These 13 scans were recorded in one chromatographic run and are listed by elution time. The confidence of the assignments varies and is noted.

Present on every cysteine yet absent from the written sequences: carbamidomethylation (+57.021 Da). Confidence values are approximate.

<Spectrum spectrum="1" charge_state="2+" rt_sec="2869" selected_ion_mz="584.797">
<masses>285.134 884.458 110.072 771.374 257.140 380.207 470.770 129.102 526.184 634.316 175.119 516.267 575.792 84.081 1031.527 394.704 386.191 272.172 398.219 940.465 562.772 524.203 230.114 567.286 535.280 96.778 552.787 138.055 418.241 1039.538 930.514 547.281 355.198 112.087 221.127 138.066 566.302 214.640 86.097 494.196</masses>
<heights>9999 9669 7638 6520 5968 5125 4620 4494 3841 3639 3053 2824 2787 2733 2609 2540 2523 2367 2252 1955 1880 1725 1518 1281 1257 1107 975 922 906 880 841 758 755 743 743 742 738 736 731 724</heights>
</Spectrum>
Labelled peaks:
* 86.097 = L/I immonium
* 110.072 = H immonium
* 112.087 = R-NH3 immonium
* 175.119 = y1
* 257.140 = a2
* 285.134 = b2
* 380.207 = b3-H2O
* 386.191 = y7++
* 398.219 = b3
* 418.241 = y4
* 516.267 = y9++
* 535.280 = b4
* 547.281 = y5
* 575.792 = precursor-H2O++
* 634.316 = y6
* 771.374 = y7
* 884.458 = y8
* 1031.527 = y9
Candidate peptides:
1) HFLHSEATAR: almost certain, 99%
Calculated monoisotopic mass: 1167.5785 Da
Order taken from the database: A7-A9

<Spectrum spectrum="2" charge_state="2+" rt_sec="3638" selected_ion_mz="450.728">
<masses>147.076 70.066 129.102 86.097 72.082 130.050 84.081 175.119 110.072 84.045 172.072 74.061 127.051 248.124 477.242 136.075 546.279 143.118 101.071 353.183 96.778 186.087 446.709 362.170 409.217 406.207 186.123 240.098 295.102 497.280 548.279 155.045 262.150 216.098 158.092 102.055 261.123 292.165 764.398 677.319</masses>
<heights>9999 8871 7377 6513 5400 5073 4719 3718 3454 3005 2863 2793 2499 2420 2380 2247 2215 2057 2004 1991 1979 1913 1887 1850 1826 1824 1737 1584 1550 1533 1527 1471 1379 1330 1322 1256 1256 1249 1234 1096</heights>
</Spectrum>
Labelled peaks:
* 84.045 = a1
* 86.097 = L/I immonium
* 101.071 = Q immonium
* 158.092 = y1-NH3
* 175.119 = y1
* 216.098 = internal ASG
* 240.098 = b2
* 262.150 = y2
* 353.183 = b3
* 406.207 = y4
* 477.242 = y5
* 548.279 = y6
Candidate peptides:
1) [-17.0265]-QQLAASGSR: more likely than not, 65%
2) another sequence or form: less likely, 35%

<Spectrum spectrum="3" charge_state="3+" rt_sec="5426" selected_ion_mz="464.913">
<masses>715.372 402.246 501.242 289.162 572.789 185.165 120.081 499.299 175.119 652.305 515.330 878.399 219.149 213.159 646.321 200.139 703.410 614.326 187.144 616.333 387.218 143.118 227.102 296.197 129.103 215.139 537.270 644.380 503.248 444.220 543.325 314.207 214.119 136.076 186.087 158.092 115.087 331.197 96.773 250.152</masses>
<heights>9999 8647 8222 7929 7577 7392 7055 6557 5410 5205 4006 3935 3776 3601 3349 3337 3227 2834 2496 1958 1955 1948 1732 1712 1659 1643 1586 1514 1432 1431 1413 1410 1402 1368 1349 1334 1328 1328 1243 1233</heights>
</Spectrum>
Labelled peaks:
* 143.118 = a2
* 158.092 = y1-NH3
* 175.119 = y1
* 289.162 = y3
* 402.246 = y4
* 515.330 = y5
* 652.305 = b7
* 878.399 = b9
Candidate peptides:
1) VADHTGAPEILGGR: highly likely, 90%
Calculated monoisotopic mass: 1391.7157 Da
Order taken from the database: V1-A7, P8-E9

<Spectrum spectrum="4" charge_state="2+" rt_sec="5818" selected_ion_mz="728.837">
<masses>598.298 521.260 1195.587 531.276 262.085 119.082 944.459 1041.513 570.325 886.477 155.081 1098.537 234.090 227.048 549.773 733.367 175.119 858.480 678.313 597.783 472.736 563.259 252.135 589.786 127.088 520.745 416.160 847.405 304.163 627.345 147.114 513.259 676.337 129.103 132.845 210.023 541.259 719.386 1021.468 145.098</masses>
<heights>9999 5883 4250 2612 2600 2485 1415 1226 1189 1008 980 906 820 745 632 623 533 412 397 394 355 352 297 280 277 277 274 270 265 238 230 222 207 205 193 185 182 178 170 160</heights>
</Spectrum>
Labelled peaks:
* 127.088 = internal PG-CO
* 155.081 = internal PG
* 175.119 = y1
* 234.090 = a2
* 252.135 = internal PGP
* 262.085 = b2
* 304.163 = y2
* 416.160 = b4
* 472.736 = y8++
* 521.260 = y9++
* 541.259 = y10-NH3++
* 549.773 = y10++
* 563.259 = y4
* 589.786 = y11-NH3++
* 598.298 = y11++
* 678.313 = y12++
* 733.367 = y6
* 847.405 = y7
* 944.459 = y8
* 1041.513 = y9
* 1098.537 = y10
* 1195.587 = y11
Candidate peptides:
1) TCPGPPNGICVER: almost certain, 99%
Calculated monoisotopic mass: 1455.6599 Da
Order taken from the database: G8-I9, C10-V11

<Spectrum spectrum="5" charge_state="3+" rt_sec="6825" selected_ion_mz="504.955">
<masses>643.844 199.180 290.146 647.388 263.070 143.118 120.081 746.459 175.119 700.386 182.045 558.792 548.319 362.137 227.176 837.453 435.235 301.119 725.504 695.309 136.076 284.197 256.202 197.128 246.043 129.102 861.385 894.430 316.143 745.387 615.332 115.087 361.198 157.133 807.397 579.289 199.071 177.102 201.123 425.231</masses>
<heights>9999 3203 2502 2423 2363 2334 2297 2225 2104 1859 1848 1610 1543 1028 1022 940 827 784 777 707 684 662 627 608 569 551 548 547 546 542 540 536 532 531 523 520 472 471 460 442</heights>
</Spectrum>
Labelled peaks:
* 175.119 = y1
* 199.180 = a2
* 201.123 = internal SL
* 227.176 = b2
* 256.202 = a3
* 284.197 = b3
* 558.792 = y10++
* 615.332 = y11++
* 643.844 = y12++
* 700.386 = y13++
* 745.387 = y7
Candidate peptides:
1) LLGITNRPESSLGR: highly likely, 90%
Calculated monoisotopic mass: 1511.8420 Da
Order taken from the database: T5-R7, P8-G13

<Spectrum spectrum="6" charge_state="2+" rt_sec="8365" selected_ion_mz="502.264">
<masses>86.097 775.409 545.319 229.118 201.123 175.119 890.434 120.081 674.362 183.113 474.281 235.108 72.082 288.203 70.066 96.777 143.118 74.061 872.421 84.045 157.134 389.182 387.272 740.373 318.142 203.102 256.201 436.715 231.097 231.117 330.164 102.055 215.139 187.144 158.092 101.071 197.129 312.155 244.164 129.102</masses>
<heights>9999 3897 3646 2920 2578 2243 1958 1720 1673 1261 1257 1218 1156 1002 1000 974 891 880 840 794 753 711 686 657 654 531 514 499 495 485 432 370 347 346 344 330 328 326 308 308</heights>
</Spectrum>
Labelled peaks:
* 74.061 = T immonium
* 84.045 = E-H2O immonium
* 86.097 = L/I immonium
* 102.055 = E immonium
* 158.092 = y1-NH3
* 175.119 = y1
* 201.123 = a2
* 203.102 = internal TE-CO
* 229.118 = b2
* 231.097 = internal TE
* 288.203 = y2
* 312.155 = b3-H2O
* 330.164 = b3
* 436.715 = y7-H2O++
* 474.281 = y3
* 545.319 = y4
* 674.362 = y5
* 775.409 = y6
* 872.421 = y7-H2O
* 890.434 = y7
Candidate peptides:
1) LDTEAWLR: almost certain, 99%
Calculated monoisotopic mass: 1002.5134 Da
Order taken from the database: none

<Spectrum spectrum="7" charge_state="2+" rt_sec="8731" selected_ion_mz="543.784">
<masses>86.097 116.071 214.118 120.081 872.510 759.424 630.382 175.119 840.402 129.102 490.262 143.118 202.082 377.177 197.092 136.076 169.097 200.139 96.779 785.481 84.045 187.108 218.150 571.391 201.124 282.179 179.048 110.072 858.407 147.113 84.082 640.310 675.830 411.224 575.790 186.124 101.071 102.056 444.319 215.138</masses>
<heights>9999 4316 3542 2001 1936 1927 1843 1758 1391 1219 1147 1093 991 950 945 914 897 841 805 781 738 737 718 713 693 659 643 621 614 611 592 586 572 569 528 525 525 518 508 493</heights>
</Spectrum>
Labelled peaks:
* 86.097 = L/I immonium
* 110.072 = H immonium
* 116.071 = y1
* 120.081 = F immonium
* 840.402 = b8-H2O
* 858.407 = b8
Candidate peptides:
1) HLNTSGFTLP: about even, 50%
2) another sequence or form: about even, 50%

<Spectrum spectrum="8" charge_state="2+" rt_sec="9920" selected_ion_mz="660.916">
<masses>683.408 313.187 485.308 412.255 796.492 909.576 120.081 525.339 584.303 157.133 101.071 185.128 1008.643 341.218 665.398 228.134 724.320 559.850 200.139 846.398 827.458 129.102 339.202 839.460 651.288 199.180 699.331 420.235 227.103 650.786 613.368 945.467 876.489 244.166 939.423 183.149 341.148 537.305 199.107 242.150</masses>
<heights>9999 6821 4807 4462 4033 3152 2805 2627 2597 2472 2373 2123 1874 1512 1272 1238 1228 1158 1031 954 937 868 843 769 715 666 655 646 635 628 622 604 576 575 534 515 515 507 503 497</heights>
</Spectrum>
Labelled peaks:
* 101.071 = Q immonium
* 129.102 = y1-H2O
* 157.133 = a2
* 185.128 = b2
* 199.107 = internal PT
* 200.139 = internal QV-CO
* 228.134 = internal QV
* 242.150 = internal IQ
* 313.187 = b3
* 339.202 = internal PLQ
* 341.218 = internal IQV
* 412.255 = b4
* 485.308 = y4
* 525.339 = b5
* 537.305 = internal PTPLQ
* 559.850 = y10-H2O++
* 665.398 = y6-H2O
* 683.408 = y6
* 796.492 = y7
* 909.576 = y8
* 1008.643 = y9
Candidate peptides:
1) AIQVLIPTPLQK: almost certain, 99%
Calculated monoisotopic mass: 1319.8177 Da
Order taken from the database: A1-I2, P7-T8, P9-K12

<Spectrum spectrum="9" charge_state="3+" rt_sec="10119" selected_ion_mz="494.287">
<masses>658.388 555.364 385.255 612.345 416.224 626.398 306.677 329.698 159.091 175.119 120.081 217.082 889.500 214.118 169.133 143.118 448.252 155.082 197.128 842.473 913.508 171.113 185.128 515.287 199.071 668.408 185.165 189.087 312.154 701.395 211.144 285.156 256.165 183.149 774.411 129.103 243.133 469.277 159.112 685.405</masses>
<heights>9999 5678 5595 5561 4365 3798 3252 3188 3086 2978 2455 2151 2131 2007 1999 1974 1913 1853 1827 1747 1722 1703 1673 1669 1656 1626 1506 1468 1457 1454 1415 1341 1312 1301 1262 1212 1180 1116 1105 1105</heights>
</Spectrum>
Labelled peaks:
* 175.119 = y1
* 214.118 = b3
* 256.165 = internal ALA
* 285.156 = b4
* 385.255 = y3
* 448.252 = y9-H2O++
* 469.277 = b6
* 555.364 = y5
* 626.398 = y6
* 842.473 = y8
* 913.508 = y9
Candidate peptides:
1) GGVALAVASEAGLPIR: almost certain, 99%
Calculated monoisotopic mass: 1479.8409 Da
Order taken from the database: G1-V3, L5-A6, S9-E10, G12-L13, P14-I15

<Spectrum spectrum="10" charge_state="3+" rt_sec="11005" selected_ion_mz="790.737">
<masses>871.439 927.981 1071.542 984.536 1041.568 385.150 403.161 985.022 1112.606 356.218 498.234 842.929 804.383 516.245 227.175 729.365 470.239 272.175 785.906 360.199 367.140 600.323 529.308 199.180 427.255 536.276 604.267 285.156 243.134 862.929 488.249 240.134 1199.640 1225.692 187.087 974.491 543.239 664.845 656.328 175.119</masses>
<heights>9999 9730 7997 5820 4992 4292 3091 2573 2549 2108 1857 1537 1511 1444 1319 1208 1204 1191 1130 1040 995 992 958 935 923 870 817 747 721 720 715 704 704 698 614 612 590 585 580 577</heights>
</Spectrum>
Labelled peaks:
* 175.119 = y1
* 199.180 = internal IL-CO
* 227.175 = internal IL
* 243.134 = internal LE
* 285.156 = internal LGN
* 360.199 = y3
* 385.150 = b3-H2O
* 403.161 = b3
* 488.249 = a4
* 498.234 = b4-H2O
* 516.245 = b4
* 536.276 = y10++
* 600.323 = y11++
* 604.267 = y5
* 656.328 = y12-NH3++
* 664.845 = y12++
* 729.365 = y13++
* 785.906 = y14++
* 804.383 = y7
* 842.929 = y15++
* 862.929 = y16-NH3++
* 871.439 = y16++
* 927.981 = y17++
* 974.491 = y9
* 1071.542 = y10
* 1199.640 = y11
Candidate peptides:
1) ESWILGNLEEKPGLSIEDNAR: almost certain, 99%
Calculated monoisotopic mass: 2369.1863 Da
Order taken from the database: E1-W3, G13-L14, S15-I16, E17-D18, N19-A20

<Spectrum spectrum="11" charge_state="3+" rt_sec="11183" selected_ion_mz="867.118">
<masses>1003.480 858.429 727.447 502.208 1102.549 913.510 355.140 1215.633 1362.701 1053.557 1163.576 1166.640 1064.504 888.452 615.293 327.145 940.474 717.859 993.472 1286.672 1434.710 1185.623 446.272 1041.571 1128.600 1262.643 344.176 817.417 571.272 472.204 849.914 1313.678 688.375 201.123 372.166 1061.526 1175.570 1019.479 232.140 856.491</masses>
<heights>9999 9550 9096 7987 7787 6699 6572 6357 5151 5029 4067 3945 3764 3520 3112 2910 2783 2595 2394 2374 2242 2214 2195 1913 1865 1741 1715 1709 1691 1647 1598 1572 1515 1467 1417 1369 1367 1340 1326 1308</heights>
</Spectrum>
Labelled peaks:
* 201.123 = a2
* 446.272 = y4
* 727.447 = y7
* 856.491 = y8
* 913.510 = y9
* 940.474 = b8
* 1041.571 = y10
* 1053.557 = b9
* 1128.600 = y11
* 1166.640 = b10
* 1185.623 = y12
* 1286.672 = y13
* 1313.678 = b11
Candidate peptides:
1) DLPDRETLLLM[+15.9949]TGSQGEPLAALSR: highly likely, 90%
Calculated monoisotopic mass: 2598.3323 Da
Order taken from the database: D1-L8, P18-A20, A21-R24

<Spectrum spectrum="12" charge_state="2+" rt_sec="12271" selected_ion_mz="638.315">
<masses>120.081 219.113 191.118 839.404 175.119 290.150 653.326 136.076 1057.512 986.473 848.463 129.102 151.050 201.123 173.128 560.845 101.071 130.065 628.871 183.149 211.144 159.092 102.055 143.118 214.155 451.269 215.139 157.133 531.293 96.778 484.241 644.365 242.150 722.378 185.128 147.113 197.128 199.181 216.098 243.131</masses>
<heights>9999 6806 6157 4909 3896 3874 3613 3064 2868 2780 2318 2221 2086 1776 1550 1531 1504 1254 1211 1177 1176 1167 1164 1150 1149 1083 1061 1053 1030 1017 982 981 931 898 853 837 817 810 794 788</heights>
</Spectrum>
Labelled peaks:
* 120.081 = F immonium
* 136.076 = Y immonium
* 159.092 = W immonium
* 175.119 = y1
* 191.118 = a2
* 219.113 = b2
* 290.150 = b3
* 451.269 = y3
* 653.326 = y5
* 839.404 = y6
* 986.473 = y7
* 1057.512 = y8
Candidate peptides:
1) AFAFWSDLYR: almost certain, 98%
Calculated monoisotopic mass: 1274.6084 Da
Order taken from the database: A1-F2, S6-D7, L8-Y9

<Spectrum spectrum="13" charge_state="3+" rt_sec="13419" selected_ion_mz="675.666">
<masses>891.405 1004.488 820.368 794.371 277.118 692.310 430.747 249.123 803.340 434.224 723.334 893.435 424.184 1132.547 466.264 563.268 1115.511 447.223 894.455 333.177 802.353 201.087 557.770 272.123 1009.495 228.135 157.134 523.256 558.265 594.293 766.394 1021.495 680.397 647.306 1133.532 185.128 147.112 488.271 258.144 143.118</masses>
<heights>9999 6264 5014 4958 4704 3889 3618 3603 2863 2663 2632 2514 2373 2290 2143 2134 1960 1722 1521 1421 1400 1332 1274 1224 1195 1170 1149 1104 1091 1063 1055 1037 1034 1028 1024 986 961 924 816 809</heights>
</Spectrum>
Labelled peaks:
* 147.112 = y1
* 157.134 = internal LA-CO
* 185.128 = internal LA
* 201.087 = internal AE
* 228.135 = internal VQ
* 249.123 = a2
* 258.144 = y2-H2O
* 272.123 = internal AEA
* 277.118 = b2
* 333.177 = y3
* 424.184 = b3
* 434.224 = y4
* 447.223 = internal EFVA
* 523.256 = b4
* 557.770 = y10-H2O++
* 558.265 = y10-NH3++
* 563.268 = y5
* 594.293 = b5
* 692.310 = y6
* 723.334 = b6
* 794.371 = b7
* 802.353 = y7-H2O
* 803.340 = y7-NH3
* 820.368 = y7
* 891.405 = y8
* 893.435 = b8
* 1004.488 = y9
* 1021.495 = b9
* 1115.511 = y10-NH3
* 1132.547 = y10
Candidate peptides:
1) FEFVAEAVQLAQEETGEK: almost certain, 99%
Calculated monoisotopic mass: 2023.9739 Da
Order taken from the database: F1-E2, G16-E17

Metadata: Protein digestion was performed with trypsin. The measurements used Q Exactive as the mass spectrometer and HCD for fragmentation.